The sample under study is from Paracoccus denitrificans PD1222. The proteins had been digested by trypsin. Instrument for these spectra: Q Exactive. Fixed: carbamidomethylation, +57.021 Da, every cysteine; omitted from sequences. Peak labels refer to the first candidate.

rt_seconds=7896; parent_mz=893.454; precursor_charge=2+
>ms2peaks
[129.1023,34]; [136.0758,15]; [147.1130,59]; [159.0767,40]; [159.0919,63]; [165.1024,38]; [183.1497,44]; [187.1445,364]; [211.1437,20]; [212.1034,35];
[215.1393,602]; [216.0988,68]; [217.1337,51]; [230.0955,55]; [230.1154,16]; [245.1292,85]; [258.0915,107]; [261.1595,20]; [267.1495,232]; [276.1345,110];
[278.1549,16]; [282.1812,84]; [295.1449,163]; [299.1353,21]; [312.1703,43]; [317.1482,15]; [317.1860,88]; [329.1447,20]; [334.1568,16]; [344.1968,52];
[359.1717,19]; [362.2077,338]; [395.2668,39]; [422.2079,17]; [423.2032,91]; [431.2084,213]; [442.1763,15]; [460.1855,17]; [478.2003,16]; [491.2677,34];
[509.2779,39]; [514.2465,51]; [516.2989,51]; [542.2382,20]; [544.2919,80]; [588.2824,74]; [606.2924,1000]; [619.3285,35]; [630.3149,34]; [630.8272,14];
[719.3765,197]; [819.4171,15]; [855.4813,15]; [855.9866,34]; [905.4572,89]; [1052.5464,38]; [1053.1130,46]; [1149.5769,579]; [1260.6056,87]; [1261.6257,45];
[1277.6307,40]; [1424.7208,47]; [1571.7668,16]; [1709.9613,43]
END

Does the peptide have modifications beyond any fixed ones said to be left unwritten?
None.

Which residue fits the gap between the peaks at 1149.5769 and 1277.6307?
Subtraction gives 128.0538, which matches the residue mass of glutamine (Q) (128.0586).

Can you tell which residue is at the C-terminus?
Lysine [K].

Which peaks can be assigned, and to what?
147.1130 (y1); 278.1549 (y2); 422.2079 (y4); 606.2924 (y6); 719.3765 (y7); 905.4572 (y8); 1149.5769 (y10); 1277.6307 (y11); 1571.7668 (y13); 215.1393 (b2); 362.2077 (b3); 509.2779 (b4); 129.1023 (y1-H2O); 588.2824 (y6-H2O); 1260.6056 (y11-NH3); 630.3149 (y11-H2O²⁺); 344.1968 (b3-H2O); 491.2677 (b4-H2O); 619.3285 (b5-H2O); 187.1445 (a2); 183.1497 (int(IP-CO)); 211.1437 (int(IP)); 217.1337 (int(PF-CO)); 245.1292 (int(PF)); 261.1595 (int(LF)); 267.1495 (int(FF-CO)); 276.1345 (int(FQ)); 295.1449 (int(FF)); 329.1447 (int(PSGS)); 334.1568 (int(FW)); 423.2032 (int(FFQ)); 431.2084 (int(PFW)); 460.1855 (int(PSGSM)); 544.2919 (int(PFWI)); 159.0919 (imm W)

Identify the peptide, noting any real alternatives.
TLFFQPFWIPSGSMK (confidence 99%)

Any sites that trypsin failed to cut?
No missed sites.

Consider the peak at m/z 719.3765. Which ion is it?
m/z 719.3765 is assigned as y7, that is, the last 7 residues (IPSGSMK), charge 1+.

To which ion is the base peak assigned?
That peak, m/z 606.2924, is y6: the last 6 residues (PSGSMK), charge 1+.